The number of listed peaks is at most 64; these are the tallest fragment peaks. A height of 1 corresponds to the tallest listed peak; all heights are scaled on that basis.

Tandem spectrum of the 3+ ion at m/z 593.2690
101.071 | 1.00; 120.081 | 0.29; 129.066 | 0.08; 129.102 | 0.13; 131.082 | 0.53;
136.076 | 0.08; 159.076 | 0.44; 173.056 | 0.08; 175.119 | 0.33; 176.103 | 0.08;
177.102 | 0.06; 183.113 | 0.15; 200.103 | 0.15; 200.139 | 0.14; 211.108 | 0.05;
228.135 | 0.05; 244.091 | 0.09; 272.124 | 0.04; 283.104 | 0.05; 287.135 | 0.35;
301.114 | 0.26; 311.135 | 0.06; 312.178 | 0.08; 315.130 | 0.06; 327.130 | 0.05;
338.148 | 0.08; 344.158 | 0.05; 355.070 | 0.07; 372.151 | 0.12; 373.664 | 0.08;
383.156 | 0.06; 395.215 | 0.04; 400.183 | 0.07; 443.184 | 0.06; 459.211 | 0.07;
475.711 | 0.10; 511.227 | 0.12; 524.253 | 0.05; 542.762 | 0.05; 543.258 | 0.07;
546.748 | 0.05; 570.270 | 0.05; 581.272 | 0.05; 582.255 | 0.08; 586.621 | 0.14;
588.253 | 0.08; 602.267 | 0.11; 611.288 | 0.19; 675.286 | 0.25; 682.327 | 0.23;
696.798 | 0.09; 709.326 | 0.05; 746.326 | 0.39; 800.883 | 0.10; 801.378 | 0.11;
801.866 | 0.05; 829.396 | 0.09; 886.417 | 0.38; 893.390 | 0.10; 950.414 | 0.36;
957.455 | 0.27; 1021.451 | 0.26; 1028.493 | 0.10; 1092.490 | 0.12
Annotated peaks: 175.119 is y1, 312.178 is y2, 459.211 is y3, 588.253 is y4, 675.286 is y5, 338.148 is y5^2, 746.326 is y6, 373.664 is y6^2, 893.390 is y7, 950.414 is y8, 475.711 is y8^2, 1021.451 is y9, 511.227 is y9^2, 1092.490 is y10, 546.748 is y10^2, 696.798 is y13^2, 159.076 is b2, 287.135 is b3, 395.215 is y3-64, 524.253 is y4-64, 611.288 is y5-64, 682.327 is y6-64, 829.396 is y7-64, 886.417 is y8-64, 957.455 is y9-64, 1028.493 is y10-64, 602.267 is y11-17^2, 131.082 is a2, 129.066 is internal AG, 173.056 is internal GD, 200.103 is internal AQ, 200.139 is internal QV-28, 228.135 is internal QV, 244.091 is internal DQ, 272.124 is internal VGD, 301.114 is internal GDQ, 315.130 is internal DQA, 372.151 is internal GDQA, 400.183 is internal QVGD, 101.071 is immonium Q, 120.081 is immonium F
Sequence: SAQVGDQAAGFASEM[+15.9949]HR (confidence 99%)
Modified residues: oxidation on M15
Elemental formula: C72H112N24O27S
Theoretical neutral mass: 1776.7849 Da
Precursor error: +0.1 ppm
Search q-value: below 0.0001

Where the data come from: In terms of species, the sample is from Drosophila melanogaster. The peptides come from proteins digested with trypsin. Instrument: Q Exactive, HCD.